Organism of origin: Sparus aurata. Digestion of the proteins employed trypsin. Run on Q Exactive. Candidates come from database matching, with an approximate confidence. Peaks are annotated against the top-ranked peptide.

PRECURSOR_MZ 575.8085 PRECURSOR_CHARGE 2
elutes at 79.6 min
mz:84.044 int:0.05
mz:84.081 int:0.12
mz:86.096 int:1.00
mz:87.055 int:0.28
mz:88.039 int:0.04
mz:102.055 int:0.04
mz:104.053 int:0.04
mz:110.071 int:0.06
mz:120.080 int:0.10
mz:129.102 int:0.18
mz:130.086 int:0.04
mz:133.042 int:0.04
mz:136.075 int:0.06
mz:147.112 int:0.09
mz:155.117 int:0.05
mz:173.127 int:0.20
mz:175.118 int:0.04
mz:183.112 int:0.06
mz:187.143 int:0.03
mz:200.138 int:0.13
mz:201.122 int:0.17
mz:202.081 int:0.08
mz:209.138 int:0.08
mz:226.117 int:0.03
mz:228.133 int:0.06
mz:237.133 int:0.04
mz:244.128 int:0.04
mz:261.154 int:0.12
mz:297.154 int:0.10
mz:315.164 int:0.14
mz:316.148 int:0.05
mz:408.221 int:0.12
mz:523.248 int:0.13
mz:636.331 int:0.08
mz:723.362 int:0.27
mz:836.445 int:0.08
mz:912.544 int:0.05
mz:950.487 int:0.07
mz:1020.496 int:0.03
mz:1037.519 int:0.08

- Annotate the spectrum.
  86.096 L/I immonium | 87.055 N immonium | 723.362 y6 | 173.127 a2 | 129.102 y1-H2O | 201.122 b2 | 315.164 b3 | 200.138 int. NL-CO | 523.248 y4 | 261.154 y2 | 84.081 K-NH3 immonium | 408.221 y3 | 120.080 F immonium | 297.154 b3-H2O | 147.112 y1 | 202.081 int. SN | 636.331 y5 | 836.445 y7 | 1037.519 y9 | 950.487 y8 | 228.133 int. NL | 183.112 b2-H2O | 316.148 int. SID | 130.086 y1-NH3 | 88.039 D immonium | 244.128 y2-NH3 | 1020.496 y9-NH3

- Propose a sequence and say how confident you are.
  LSNLSIDFNK
Confidence in the match: 0.99
Alternatives: -